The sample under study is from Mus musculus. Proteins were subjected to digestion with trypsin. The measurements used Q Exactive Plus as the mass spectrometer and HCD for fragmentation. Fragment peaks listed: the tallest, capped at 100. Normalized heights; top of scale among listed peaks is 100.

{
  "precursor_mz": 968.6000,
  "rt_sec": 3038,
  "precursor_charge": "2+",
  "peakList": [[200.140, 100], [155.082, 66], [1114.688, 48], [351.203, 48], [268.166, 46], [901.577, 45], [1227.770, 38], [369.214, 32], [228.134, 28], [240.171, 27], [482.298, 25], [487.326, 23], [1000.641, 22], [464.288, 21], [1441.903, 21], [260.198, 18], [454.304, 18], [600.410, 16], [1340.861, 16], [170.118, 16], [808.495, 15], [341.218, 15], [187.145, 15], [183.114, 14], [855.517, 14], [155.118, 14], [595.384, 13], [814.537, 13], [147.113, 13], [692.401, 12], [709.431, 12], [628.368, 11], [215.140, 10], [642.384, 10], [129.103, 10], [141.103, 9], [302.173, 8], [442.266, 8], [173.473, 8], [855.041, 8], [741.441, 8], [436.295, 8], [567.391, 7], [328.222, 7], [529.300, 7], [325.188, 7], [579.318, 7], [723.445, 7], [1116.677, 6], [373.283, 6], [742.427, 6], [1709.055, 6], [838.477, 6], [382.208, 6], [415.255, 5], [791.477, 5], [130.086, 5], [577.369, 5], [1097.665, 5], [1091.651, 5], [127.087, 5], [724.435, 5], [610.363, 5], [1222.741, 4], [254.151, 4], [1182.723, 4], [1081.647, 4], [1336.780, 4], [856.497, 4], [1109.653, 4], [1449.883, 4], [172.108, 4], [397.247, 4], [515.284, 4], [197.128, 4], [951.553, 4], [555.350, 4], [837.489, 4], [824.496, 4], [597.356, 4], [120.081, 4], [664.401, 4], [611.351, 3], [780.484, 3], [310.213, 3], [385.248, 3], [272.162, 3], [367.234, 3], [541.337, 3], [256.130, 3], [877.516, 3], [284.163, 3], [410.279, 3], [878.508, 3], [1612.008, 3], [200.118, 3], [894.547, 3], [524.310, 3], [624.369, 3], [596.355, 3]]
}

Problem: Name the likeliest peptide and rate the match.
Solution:
#1 NIPGITLLNVSK[+86.0368]LNILK (fairly high)

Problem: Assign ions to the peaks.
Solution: 200.14 -> a(2)+ | 155.08 -> int. PG | 1114.69 -> y(9)+ | 268.17 -> int. IPG | 901.58 -> y(7)+ | 1227.77 -> y(10)+ | 369.21 -> int. PGIT | 228.13 -> b(2)+ | 482.30 -> int. PGITL | 487.33 -> y(4)+ | 1000.64 -> y(8)+ | 1441.90 -> y(12)+ | 260.20 -> y(2)+ | 454.30 -> int. LNIL | 600.41 -> y(5)+ | 1340.86 -> y(11)+ | 341.22 -> int. LLN | 187.15 -> int. IT-CO | 595.38 -> int. PGITLL | 814.54 -> y(6)+ | 147.11 -> y(1)+ | 692.40 -> b(7)-NH3+ | 709.43 -> b(7)+ | 215.14 -> int. IT | 129.10 -> y(1)-H2O+ | 302.17 -> int. SK[+86.0368] | 442.27 -> int. K[+86.0368]LN | 855.04 -> y(15)++ | 328.22 -> int. K[+86.0368]L | 529.30 -> int. SK[+86.0368]LN | 325.19 -> b(3)+ | 579.32 -> b(6)-NH3+ | 373.28 -> y(3)+ | 1709.06 -> y(15)+ | 382.21 -> b(4)+ | 415.26 -> int. SK[+86.0368]L | 130.09 -> y(1)-NH3+ | 1097.67 -> y(9)-NH3+ | 127.09 -> int. PG-CO | 254.15 -> int. GIT-H2O | 1336.78 -> b(12)+ | 1449.88 -> b(13)+ | 397.25 -> int. SK[+86.0368]L-H2O | 515.28 -> int. NVSK[+86.0368] | 197.13 -> int. IT-H2O | 555.35 -> int. K[+86.0368]LNI | 385.25 -> int. GITL | 272.16 -> int. GIT | 284.16 -> int. SK[+86.0368]-H2O | 1612.01 -> y(14)+

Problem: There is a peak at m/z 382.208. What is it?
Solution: The ion b(4)+ gives the peak at m/z 382.208; it corresponds to the first 4 residues (NIPG), charge 1+.

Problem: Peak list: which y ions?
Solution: y1, y2, y3, y4, y5, y6, y7, y8, y9, y10, y11, y12, y14 and y15.

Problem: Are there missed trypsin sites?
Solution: No.